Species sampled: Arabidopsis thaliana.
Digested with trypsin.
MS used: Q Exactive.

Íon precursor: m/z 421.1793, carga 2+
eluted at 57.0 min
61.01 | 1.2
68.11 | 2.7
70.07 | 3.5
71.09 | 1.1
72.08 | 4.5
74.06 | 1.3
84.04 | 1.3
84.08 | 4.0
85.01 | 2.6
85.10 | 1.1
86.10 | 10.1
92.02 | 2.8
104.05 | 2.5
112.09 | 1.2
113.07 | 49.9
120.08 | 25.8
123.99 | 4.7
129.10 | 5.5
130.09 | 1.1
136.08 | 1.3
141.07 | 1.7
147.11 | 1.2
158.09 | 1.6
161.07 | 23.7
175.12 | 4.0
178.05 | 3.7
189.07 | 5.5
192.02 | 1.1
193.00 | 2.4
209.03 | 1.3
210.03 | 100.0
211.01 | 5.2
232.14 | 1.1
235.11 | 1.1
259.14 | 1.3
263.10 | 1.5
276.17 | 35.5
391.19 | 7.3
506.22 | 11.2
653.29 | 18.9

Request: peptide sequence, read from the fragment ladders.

The precursor appears at m/z 421.1793 with charge 2+; its neutral mass is 840.344 Da.

Reading the y ions from the C-terminus, with water plus a proton (19.018) as the start:
y1 175.12: +156.10 = R
y2 276.17: +101.05 = T
y3 391.19: +115.02 = D
y4 506.22: +115.03 = D
y5 653.29: +147.07 = F
From the final y ion to the whole peptide (MH+): 188.06 = a gap (could be G + M, or S + T, in either order)

These singly charged ions give only part of the sequence: (188.06 Da)FDDTR.

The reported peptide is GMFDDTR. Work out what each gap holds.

188.06 Da is GM, whose residues add up to 188.062.
Calculated mass 840.344 Da; observed 840.344 Da.

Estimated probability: 99%
Peaks accounted for: 74.06 is immonium T; 104.05 is immonium M; 112.09 is immonium R-NH3; 120.08 is immonium F; 158.09 is y1-NH3+; 161.07 is a2+; 175.12 is y1+; 189.07 is b2+; 259.14 is y2-NH3+; 276.17 is y2+; 391.19 is y3+; 506.22 is y4+; 653.29 is y5+